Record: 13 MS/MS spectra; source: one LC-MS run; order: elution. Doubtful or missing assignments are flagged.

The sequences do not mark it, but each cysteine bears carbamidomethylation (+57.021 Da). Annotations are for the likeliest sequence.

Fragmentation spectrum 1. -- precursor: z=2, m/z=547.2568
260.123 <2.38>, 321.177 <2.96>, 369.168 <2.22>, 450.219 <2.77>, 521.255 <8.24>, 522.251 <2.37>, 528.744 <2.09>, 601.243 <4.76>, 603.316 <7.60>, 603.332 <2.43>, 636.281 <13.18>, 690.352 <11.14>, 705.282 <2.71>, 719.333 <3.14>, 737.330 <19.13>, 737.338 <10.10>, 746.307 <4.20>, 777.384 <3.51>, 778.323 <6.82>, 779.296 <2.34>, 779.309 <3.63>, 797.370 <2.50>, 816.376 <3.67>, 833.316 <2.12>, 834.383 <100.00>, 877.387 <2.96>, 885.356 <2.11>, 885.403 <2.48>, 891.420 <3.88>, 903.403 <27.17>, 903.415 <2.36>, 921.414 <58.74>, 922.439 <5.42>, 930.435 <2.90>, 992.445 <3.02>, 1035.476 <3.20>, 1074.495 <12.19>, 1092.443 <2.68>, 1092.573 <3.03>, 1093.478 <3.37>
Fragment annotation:
- 321.177: y3 +SSK
- 450.219: y4 +E
- 521.255: y5 +A
- 636.281: y6 +D
- 737.330: y7 +T
- 369.168: y7(2+)
- 834.383: y8 +P
- 921.414: y9 +S
- 992.445: y10 +A
- 260.123: b3 +TAS
- 816.376: y8-18
- 903.403: y9-18
- 601.243: int. PTDAES
Peptide matches:
* TASPTDAESSK, probability 99%

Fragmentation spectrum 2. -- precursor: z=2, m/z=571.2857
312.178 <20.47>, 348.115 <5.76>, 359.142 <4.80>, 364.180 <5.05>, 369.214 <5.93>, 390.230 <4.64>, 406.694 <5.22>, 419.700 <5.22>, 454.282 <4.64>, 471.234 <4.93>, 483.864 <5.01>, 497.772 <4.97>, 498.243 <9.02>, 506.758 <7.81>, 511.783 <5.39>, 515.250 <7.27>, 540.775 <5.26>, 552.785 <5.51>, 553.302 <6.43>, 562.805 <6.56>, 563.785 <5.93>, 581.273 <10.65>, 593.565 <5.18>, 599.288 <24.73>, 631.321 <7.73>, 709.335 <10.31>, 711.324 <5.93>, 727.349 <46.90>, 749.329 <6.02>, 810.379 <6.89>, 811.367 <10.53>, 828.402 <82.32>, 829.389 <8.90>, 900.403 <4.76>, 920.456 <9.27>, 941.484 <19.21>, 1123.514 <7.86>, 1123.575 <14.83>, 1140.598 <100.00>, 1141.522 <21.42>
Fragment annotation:
- 312.178: y2 +HR
- 498.243: y4 +AN[+0.9840]
- 599.288: y5 +T
- 727.349: y6 +Q
- 364.180: y6(2+)
- 828.402: y7 +T
- 941.484: y8 +L
- 506.758: y9(2+) +A
- 581.273: y5-18
- 709.335: y6-18
- 810.379: y7-18
- 811.367: y7-17
Peptide matches:
* EALTQTAN[+0.9840]HR, probability 90%

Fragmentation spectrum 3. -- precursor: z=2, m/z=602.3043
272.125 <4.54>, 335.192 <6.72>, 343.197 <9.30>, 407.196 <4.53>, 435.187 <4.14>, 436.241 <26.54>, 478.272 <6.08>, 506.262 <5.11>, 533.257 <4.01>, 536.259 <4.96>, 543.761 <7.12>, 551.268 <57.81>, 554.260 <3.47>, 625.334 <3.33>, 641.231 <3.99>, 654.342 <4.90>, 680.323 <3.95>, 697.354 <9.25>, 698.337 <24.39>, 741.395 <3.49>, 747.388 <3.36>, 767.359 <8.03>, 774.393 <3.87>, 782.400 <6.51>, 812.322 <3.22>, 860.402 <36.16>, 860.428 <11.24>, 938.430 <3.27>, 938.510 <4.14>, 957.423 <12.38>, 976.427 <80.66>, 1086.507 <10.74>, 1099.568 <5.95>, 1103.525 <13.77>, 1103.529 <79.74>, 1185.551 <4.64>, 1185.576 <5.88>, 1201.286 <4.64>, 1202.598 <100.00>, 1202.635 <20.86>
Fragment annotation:
- 335.192: y3 +STK
- 436.241: y4 +T
- 551.268: y5 +N[+0.9840]
- 698.337: y6 +F
- 976.427: y8 +DY
- 343.197: b3 +VKD
- 506.262: b4 +Y
- 533.257: y5-18
- 680.323: y6-18
- 1086.507: y9-18
- 543.761: y9-18(2+)
- 938.430: b8-18
- 407.196: int. KDY
- 554.260: int. KDYF
Peptide matches:
* VKDYFN[+0.9840]TSTK, probability 98%

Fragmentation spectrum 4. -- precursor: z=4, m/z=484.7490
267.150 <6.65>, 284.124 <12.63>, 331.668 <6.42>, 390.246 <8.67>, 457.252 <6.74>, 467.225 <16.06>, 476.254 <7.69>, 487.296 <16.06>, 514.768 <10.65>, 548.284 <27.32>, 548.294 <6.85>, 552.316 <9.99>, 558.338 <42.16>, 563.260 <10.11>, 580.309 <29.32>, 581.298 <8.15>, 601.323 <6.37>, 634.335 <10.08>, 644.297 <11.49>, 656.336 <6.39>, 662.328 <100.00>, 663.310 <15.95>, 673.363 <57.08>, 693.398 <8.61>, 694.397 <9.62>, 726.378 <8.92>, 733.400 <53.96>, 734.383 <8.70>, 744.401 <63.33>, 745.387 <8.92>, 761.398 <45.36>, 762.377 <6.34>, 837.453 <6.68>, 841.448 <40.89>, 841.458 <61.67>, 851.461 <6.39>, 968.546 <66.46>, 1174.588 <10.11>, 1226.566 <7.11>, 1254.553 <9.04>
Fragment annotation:
- 390.246: y3 +SKR
- 487.296: y4 +P
- 558.338: y5 +A
- 673.363: y6 +D
- 744.401: y7 +A
- 841.448: y8 +P
- 1174.588: y11 +FN[+0.9840]A
- 548.284: b4
- 662.328: b5 +N
- 331.668: b5(2+)
- 761.398: b6 +V
- 656.336: y6-17
- 634.335: a5
- 733.400: a6
- 284.124: int. N[+0.9840]AP
- 563.260: int. RYEN
Peptide matches:
* VRYENVFN[+0.9840]APADAPSKR selected as M+1, probability 90%

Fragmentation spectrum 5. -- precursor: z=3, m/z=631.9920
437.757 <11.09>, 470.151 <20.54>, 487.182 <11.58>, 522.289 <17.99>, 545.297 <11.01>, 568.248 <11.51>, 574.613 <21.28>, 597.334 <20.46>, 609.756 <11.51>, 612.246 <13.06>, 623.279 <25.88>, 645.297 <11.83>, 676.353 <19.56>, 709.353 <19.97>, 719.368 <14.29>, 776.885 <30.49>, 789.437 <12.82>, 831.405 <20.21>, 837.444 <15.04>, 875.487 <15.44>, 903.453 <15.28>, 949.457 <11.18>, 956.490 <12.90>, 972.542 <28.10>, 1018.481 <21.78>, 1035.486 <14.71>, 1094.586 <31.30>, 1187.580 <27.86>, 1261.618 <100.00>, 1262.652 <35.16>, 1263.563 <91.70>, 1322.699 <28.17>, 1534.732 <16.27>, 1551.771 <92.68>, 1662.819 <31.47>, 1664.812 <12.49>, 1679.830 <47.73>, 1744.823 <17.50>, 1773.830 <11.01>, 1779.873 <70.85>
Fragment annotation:
- 709.353: y6
- 837.444: y7 +K
- 1094.586: y10 +GSI
- 597.334: y11(2+) +V
- 1322.699: y12 +Q[+0.9840]
- 719.368: y13(2+) +D
- 1551.771: y14 +N
- 1679.830: y15 +Q
- 1534.732: y14-17
- 831.405: y15-18(2+)
- 487.182: int. QNDQ[+0.9840]
Peptide matches:
* ITQNDQ[+0.9840]VGSIKFENATK, probability 95%

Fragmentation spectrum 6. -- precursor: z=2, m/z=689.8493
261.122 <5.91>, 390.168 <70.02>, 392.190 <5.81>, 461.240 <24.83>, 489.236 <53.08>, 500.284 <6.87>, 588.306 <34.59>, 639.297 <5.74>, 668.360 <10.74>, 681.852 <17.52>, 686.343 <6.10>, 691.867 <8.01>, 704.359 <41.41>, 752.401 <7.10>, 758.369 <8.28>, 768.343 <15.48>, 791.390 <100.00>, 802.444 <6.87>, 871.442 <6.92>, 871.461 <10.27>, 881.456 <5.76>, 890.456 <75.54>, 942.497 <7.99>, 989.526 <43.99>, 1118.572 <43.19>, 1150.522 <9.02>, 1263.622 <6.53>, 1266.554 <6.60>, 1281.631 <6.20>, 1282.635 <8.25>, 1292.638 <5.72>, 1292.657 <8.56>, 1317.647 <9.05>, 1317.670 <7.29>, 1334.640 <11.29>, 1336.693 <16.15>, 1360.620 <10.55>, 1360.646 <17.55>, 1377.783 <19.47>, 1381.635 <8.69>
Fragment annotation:
- 704.359: y7
- 791.390: y8 +S
- 890.456: y9 +V
- 989.526: y10 +V
- 1118.572: y11 +E
- 1281.631: y12 +Y
- 261.122: b2 +PY
- 390.168: b3 +E
- 489.236: b4 +V
- 588.306: b5 +V
- 686.343: y7-18
- 1263.622: y12-18
- 461.240: a4
- 1282.635: y12+i
Peptide matches:
* PYEVVSGANDTVK, probability 99%

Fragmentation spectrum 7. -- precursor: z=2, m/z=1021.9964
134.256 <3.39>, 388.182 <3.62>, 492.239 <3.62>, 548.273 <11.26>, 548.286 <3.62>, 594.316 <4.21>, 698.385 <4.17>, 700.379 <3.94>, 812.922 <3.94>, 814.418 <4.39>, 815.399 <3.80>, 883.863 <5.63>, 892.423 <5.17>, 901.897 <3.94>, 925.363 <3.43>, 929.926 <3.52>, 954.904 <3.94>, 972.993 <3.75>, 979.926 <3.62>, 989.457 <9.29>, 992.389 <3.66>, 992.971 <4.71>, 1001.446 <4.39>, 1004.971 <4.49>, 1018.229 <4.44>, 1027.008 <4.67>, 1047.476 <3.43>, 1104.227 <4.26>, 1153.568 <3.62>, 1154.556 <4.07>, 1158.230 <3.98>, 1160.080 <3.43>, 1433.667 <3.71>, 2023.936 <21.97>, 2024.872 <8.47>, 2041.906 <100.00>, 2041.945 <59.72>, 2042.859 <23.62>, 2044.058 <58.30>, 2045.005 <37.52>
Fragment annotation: nothing assigned
Peptide matches: unidentified

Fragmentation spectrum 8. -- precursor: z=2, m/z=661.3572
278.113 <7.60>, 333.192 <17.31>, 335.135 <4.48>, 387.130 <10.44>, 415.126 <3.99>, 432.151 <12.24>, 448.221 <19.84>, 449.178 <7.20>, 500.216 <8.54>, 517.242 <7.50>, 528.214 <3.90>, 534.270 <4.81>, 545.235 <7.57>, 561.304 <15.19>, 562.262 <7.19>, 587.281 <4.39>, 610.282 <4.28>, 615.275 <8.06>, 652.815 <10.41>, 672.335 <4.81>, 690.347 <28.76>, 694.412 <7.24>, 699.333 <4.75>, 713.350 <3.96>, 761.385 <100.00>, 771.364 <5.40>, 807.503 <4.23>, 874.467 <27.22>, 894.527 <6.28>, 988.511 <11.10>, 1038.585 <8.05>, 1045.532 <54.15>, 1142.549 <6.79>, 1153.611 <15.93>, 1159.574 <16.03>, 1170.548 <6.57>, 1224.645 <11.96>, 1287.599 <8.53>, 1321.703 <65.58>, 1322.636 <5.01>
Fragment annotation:
- 694.412: y6
- 807.503: y7 +I
- 894.527: y8 +S
- 1038.585: y10 +GS
- 1153.611: y11 +D
- 1224.645: y12 +A
- 699.333: b8
- 610.282: b7-18
- 1321.703: prec
Peptide matches:
* PADGSSIAYTLVK, probability 90%

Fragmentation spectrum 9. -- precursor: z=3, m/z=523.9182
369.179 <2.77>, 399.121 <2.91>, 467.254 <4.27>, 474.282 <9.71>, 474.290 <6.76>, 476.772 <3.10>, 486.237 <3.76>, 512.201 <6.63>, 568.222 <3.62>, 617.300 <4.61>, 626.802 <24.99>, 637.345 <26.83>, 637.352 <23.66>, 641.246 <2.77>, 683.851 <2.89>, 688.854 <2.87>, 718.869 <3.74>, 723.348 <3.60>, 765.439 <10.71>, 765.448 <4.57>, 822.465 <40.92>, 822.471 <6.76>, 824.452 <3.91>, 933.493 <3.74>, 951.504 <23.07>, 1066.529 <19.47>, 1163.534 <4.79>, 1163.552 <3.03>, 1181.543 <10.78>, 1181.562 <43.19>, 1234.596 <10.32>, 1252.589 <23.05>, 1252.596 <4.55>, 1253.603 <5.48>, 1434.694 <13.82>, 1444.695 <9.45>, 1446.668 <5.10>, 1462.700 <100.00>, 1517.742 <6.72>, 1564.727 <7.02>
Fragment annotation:
- 474.282: y3 +WLR
- 637.345: y4 +Y
- 765.439: y5 +K
- 822.465: y6 +G
- 951.504: y7 +E
- 933.493: y7-18
- 467.254: y7-18(2+)
Peptide matches:
* TN[+0.9840]ASNEEGKYWLR selected as M+1, probability 55%
* TNASN[+0.9840]EEGKYWLR selected as M+1, probability 25%

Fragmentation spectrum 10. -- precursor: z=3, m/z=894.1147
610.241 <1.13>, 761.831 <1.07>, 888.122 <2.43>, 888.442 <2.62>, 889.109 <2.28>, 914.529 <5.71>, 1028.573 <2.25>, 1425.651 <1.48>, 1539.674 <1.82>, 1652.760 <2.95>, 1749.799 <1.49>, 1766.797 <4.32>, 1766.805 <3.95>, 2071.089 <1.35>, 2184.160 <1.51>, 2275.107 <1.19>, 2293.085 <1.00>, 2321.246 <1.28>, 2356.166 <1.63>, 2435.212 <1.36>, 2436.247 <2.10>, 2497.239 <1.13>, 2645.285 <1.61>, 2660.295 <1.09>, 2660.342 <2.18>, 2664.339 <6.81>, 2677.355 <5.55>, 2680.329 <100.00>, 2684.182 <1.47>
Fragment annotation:
- 914.529: y8
- 1028.573: y9 +N
- 2071.089: y18
- 2184.160: y19 +L
- 2321.246: y20 +H
- 2436.247: y21 +D
- 610.241: b5
- 1425.651: b12
- 1539.674: b13 +N
- 1652.760: b14 +L
- 1766.805: b15 +N
- 2293.085: b20
- 761.831: b13-17(2+)
- 1749.799: b15-17
- 888.122: prec-18(3+)
- 888.442: prec-17(3+)
- 2680.329: prec
Peptide matches:
* EDDHLAQ[+0.9840]MQKDLNLNPTQVTQIK, probability 35%
* EDDHLAQMQ[+0.9840]KDLNLNPTQVTQIK, probability 35%
* EDDHLAQMQKDLN[+0.9840]LNPTQVTQIK, probability 10%
These differ only in where the modification sits.

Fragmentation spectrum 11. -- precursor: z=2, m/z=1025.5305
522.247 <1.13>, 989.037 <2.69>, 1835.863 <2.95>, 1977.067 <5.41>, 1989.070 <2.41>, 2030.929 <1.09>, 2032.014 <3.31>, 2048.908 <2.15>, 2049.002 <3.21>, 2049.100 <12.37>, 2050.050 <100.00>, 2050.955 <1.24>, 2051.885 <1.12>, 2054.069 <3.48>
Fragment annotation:
- 522.247: y5
- 2050.050: prec
Peptide matches:
* KGDVLAFNIVNIQ[+0.9840]DSSSNK, probability 20%
* KGDVLAFNIVN[+0.9840]IQDSSSNK, probability 10%
* KGDVLAFN[+0.9840]IVNIQDSSSNK, probability 10%
* KGDVLAFNIVNIQDSSSNK selected as M+1, probability 5%

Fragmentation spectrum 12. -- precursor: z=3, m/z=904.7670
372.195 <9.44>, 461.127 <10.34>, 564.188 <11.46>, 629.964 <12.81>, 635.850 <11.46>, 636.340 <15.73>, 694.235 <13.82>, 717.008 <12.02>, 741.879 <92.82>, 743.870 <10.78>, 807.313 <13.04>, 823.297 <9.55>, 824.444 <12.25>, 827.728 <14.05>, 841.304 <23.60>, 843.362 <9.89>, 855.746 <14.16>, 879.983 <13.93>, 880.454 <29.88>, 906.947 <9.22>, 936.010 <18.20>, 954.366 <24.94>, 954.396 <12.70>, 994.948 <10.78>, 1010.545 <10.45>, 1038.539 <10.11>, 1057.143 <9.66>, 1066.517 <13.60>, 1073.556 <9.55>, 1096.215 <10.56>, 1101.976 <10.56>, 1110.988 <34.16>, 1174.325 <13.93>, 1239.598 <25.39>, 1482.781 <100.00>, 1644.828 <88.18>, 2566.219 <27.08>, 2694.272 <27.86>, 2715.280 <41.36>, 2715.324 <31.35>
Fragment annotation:
- 1073.556: y9
- 636.340: y11(2+) +PT
- 1482.781: y13 +PN
- 741.879: y13(2+)
- 1239.598: y21(2+)
- 855.746: y22(3+) +S
- 694.235: b6
- 841.304: b7 +F
- 954.396: b8 +I
- 2566.219: b22
- 823.297: b7-18
Peptide matches:
* FSDNDDFIIYPNPTTAHQ[+0.9840]DIFIK, probability 65%

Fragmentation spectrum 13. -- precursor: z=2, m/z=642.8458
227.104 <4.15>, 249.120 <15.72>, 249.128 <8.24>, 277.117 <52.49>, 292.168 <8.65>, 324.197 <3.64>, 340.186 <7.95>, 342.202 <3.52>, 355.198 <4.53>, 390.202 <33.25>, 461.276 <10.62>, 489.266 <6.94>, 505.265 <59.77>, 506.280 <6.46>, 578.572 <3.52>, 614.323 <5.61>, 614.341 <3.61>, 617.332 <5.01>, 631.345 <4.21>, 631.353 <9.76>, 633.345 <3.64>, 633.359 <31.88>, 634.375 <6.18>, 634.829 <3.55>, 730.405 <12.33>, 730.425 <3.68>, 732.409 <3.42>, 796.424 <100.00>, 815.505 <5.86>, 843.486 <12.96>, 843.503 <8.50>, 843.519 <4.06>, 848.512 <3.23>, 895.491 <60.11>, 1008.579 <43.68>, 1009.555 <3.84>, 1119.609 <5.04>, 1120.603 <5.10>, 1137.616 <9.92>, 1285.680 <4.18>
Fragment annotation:
- 505.265: y4
- 633.359: y5 +K
- 796.424: y6 +Y
- 895.491: y7 +V
- 1008.579: y8 +I
- 1137.616: y9 +E
- 277.117: b2 +FE
- 390.202: b3 +I
- 489.266: b4 +V
- 1119.609: b9
- 249.120: a2
- 461.276: a4
- 227.104: int. PE
- 292.168: int. YK
- 340.186: int. PEL
- 342.202: int. EIV
- 355.198: int. KPE
- 1120.603: b9+i
Peptide matches:
* FEIVYKPELF, probability 99%

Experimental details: The sample derives from Chryseobacterium nematophagum. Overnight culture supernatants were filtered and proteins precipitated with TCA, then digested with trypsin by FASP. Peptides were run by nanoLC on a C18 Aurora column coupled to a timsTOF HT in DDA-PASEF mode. Sample conditions: material: culture supernatant (secreted proteins); genotype: wild type; time: overnight culture; extract: TCA precipitation. Proteolysis was carried out with trypsin. Acquisition instrument: timsTOF HT.